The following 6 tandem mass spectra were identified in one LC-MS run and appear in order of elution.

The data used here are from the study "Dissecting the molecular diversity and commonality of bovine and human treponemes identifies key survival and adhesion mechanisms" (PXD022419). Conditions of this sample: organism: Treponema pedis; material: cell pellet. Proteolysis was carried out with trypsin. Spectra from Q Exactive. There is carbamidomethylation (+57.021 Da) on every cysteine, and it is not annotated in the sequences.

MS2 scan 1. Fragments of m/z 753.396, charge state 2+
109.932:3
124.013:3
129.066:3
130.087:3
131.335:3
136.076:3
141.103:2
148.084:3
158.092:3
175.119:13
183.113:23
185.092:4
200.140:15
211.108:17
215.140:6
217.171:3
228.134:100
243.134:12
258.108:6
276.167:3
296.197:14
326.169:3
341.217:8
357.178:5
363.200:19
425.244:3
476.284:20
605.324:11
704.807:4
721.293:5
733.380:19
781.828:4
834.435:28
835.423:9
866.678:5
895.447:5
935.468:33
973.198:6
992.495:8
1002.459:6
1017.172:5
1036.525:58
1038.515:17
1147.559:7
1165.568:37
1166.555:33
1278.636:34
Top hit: LNLETTTQEISTR (0.99)
Explained intensity: 72%
Bond coverage: 11 of 12
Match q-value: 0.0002
Protein match: Transcription termination factor Rho (rho, S6A8L5)
Protein positions: 253-265
Marked peaks: 228.134 is b2; 1036.525 is y9; 1165.568 is y10; 1278.636 is y11; 935.468 is y8; 834.435 is y7; 476.284 is y4; 363.200 is y3; 733.380 is y6; 211.108 is b2-NH3; 200.140 is a2; 175.119 is y1; 243.134 is LE internal; 605.324 is y5; 341.217 is b3; 1147.559 is y10-H2O; 215.140 is LE-CO internal; 258.108 is QE internal; 357.178 is NLE internal; 276.167 is y2; 158.092 is y1-NH3

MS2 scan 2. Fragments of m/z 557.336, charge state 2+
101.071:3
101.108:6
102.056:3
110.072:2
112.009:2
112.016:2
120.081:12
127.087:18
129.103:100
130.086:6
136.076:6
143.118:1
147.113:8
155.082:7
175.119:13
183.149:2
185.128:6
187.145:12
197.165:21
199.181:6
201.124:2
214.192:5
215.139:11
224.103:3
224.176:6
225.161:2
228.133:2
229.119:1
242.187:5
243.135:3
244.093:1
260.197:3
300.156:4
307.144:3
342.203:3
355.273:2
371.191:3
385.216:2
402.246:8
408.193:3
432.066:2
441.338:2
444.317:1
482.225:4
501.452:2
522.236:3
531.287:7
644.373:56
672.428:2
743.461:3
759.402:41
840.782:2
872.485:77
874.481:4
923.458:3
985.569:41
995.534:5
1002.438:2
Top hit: KIIDLENIR (0.99)
Explained intensity: 50%
Bond coverage: 7 of 8
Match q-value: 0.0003
Marked peaks: 872.485 is y7; 644.373 is y5; 985.569 is y8; 759.402 is y6; 175.119 is y1; 402.246 is y3; 531.287 is y4; 224.176 is b2-H2O; 101.108 is a1; 214.192 is a2; 242.187 is b2; 342.203 is IID internal; 102.056 is immonium E; 225.161 is b2-NH3; 228.133 is NI internal; 355.273 is b3; 201.124 is ID-CO internal; 385.216 is y3-NH3; 229.119 is ID internal; 244.093 is EN internal
Probably co-isolated: IEGFFNTCK (2+, m/z 558.27): 147.113 is y1; 243.135 is b2; 300.156 is b3; 307.144 is y2; 408.193 is y3; 522.236 is y4; 1002.438 is y8

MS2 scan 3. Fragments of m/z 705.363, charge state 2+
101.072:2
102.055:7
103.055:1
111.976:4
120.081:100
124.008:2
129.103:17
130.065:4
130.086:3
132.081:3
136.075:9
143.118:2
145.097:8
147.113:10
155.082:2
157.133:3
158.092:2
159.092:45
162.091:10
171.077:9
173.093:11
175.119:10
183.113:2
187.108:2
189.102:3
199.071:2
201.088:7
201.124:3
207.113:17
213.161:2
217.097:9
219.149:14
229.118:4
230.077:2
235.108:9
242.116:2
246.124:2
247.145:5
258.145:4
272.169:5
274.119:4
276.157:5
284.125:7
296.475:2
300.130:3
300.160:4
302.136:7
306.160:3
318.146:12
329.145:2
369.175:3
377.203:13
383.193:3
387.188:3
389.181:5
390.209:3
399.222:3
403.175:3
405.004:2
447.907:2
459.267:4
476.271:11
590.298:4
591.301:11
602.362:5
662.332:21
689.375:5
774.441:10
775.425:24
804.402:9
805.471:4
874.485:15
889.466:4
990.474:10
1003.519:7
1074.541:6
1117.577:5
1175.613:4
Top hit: FSTAEVIADVTEK (0.99)
Explained intensity: 60%
Bond coverage: 10 of 12
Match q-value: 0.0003
Protein match: Nucleoside triphosphate pyrophosphohydrolase MazG (TPE_1677, S6A8N9)
Protein positions: 91-103
Marked peaks: 120.081 is immonium F; 775.425 is y7; 662.332 is y6; 129.103 is y1-H2O; 207.113 is a2; 874.485 is y8; 377.203 is y3; 318.146 is b3-H2O; 591.301 is y5; 476.271 is y4; 173.093 is TA internal; 147.113 is y1; 217.097 is b2-H2O; 235.108 is b2; 145.097 is TA-CO internal; 201.088 is AE internal; 302.136 is TAE internal; 284.125 is TAE-H2O internal; 1003.519 is y9; 102.055 is immonium E; 276.157 is y2; 389.181 is b4-H2O; 229.118 is EV internal; 1175.613 is y11; 258.145 is y2-H2O; 201.124 is VT internal; 399.222 is VIAD internal; 130.086 is y1-NH3; 387.188 is ADVT internal; 213.161 is VI internal; 183.113 is VT-H2O internal; 155.082 is TA-H2O internal

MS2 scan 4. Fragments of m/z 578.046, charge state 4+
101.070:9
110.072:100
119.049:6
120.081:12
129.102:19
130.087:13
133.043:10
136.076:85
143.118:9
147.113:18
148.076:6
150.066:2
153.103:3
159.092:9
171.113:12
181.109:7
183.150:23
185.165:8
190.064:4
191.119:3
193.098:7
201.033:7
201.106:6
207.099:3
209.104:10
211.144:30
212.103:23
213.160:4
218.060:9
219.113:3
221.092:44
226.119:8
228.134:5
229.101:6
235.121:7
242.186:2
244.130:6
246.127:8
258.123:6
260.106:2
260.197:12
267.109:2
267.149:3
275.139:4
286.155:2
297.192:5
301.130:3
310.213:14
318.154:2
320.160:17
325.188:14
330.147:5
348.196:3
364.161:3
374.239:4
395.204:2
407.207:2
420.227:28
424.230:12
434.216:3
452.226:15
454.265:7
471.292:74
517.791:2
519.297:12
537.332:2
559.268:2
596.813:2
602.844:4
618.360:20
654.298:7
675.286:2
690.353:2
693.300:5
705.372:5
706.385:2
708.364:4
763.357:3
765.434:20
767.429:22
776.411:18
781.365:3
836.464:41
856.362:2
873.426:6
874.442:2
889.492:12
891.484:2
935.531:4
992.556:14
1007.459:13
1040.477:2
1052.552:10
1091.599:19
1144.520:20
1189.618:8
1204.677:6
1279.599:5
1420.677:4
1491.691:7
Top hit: IGSVAHPMTPEHYIAWVCLK (0.99)
Explained intensity: 39%
Bond coverage: 11 of 19
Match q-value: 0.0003
Protein match: Desulfoferrodoxin/neelaredoxin (TPE_0071, S6A7S0)
Protein positions: 65-84
Marked peaks: 110.072 is immonium H; 136.076 is immonium Y; 420.227 is y3; 129.102 is y1-H2O; 776.411 is y6; 147.113 is y1; 130.087 is y1-NH3; 171.113 is b2; 889.492 is y7; 260.197 is y2; 519.297 is y4; 133.043 is immonium C(cam); 1052.552 is y8; 159.092 is immonium W; 143.118 is a2; 226.119 is GSV-H2O internal; 1189.618 is y9; 244.130 is GSV internal; 705.372 is y5; 693.300 is PMTPEH internal; 330.147 is PMT internal; 1420.677 is b13; 708.364 is y11++; 364.161 is PEH internal; 153.103 is b2-H2O; 395.204 is SVAH internal; 559.268 is WVCL internal; 242.186 is y2-H2O
Probably co-isolated: YGVAFFPNLK (2+, m/z 578.32): 221.092 is b2; 320.160 is b3; 374.239 is y3; 471.292 is y4; 618.360 is y5; 765.434 is y6; 836.464 is y7; 935.531 is y8; 992.556 is y9

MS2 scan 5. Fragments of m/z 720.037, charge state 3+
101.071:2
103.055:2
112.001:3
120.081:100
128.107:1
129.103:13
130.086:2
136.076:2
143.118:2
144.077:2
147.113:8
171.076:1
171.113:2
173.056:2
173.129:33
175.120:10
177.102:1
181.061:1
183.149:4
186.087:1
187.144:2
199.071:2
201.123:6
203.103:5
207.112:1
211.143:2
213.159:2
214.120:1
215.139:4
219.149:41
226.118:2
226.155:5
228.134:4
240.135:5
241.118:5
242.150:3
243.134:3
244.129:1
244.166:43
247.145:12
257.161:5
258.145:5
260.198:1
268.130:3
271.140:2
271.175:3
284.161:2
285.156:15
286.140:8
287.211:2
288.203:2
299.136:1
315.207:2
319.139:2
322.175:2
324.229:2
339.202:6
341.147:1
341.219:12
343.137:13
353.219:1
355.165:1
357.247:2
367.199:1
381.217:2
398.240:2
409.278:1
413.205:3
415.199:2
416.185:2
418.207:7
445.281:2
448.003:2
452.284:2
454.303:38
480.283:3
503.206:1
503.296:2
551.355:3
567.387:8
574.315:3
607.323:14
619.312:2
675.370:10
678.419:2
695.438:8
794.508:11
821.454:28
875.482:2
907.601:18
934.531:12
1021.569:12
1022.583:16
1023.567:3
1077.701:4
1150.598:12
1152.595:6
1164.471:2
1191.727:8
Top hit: SLFDDKITSFESLTENAIK (0.90)
Explained intensity: 26%
Bond coverage: 7 of 18
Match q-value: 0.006
Protein match: Uncharacterized protein (TPE_0320, S6A2M9)
Protein positions: 644-662
Marked peaks: 120.081 is immonium F; 173.129 is a2; 129.103 is y1-H2O; 675.370 is y6; 147.113 is y1; 201.123 is b2; 574.315 is y5; 875.482 is y8; 130.086 is y1-NH3; 445.281 is y4; 260.198 is y2
Probably co-isolated: FVNGILVQLPLPK (2+, m/z 719.45): 244.166 is y2; 247.145 is b2; 357.247 is y3; 418.207 is b4; 454.303 is y4; 567.387 is y5; 907.601 is y8; 1077.701 is y10

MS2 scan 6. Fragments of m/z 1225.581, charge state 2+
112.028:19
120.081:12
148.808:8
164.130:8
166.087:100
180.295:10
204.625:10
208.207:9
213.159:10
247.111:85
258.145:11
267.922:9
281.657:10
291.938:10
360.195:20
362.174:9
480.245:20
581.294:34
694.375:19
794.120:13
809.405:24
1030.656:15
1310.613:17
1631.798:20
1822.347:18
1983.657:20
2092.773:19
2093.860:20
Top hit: VM[Oxidation]LTDTSGGVYEQMLDITGFEK (0.90)
Explained intensity: 40%
Bond coverage: 6 of 21
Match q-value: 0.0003
Protein match: Lipoprotein (TPE_0850, S6A389)
Protein positions: 135-156
Marked peaks: 247.111 is b2; 581.294 is y5; 809.405 is y7; 360.195 is b3; 480.245 is y4; 694.375 is y6; 120.081 is immonium F; 258.145 is y2-H2O; 362.174 is M[Oxidation]LT internal